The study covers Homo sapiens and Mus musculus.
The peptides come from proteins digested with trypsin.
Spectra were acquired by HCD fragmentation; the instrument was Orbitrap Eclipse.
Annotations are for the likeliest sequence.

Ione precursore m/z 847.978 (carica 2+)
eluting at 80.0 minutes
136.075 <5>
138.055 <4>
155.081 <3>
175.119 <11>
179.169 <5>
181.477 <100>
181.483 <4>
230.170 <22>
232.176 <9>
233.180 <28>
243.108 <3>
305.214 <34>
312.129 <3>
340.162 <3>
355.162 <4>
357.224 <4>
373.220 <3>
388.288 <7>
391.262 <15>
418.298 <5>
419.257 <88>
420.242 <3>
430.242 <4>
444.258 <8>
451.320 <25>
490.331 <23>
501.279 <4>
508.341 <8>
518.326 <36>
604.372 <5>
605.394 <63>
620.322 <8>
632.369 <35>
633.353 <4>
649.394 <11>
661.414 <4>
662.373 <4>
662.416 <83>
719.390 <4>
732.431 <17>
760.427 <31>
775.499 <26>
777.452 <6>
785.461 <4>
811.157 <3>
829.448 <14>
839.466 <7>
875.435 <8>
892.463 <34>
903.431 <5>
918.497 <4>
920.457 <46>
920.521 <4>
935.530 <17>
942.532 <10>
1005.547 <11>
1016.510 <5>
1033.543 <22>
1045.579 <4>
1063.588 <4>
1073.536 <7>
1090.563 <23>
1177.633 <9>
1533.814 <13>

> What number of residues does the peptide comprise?
Peptide length = 10 residues.

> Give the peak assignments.
mz,ion
155.081,internal-GP
243.108,internal-NQ
305.214,whole tag
391.262,a1
419.257,b1
451.320,y1
490.331,a2
508.341,y2
518.326,b2
604.372,a3
605.394,y3
632.369,b3
662.416,y4
732.431,a4
760.427,b4
775.499,y5
839.466,precursor-NH3 2+
892.463,a5
903.431,b5-NH3
918.497,y6-NH3
920.457,b5
935.530,y6
1005.547,a6
1016.510,b6-NH3
1033.543,b6
1063.588,y7
1073.536,b7-NH3
1090.563,b7
1177.633,y8

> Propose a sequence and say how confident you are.
* [TMTpro]-NVNQC[Carbamidomethyl]LGPGK[TMTpro]	confident

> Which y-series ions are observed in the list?
y1, y2, y3, y4, y5, y6, y7 and y8.

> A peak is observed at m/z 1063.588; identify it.
Ion: y7. m/z: 1063.588. Corresponds to the last 7 residues (QCLGPGK), charge 1+.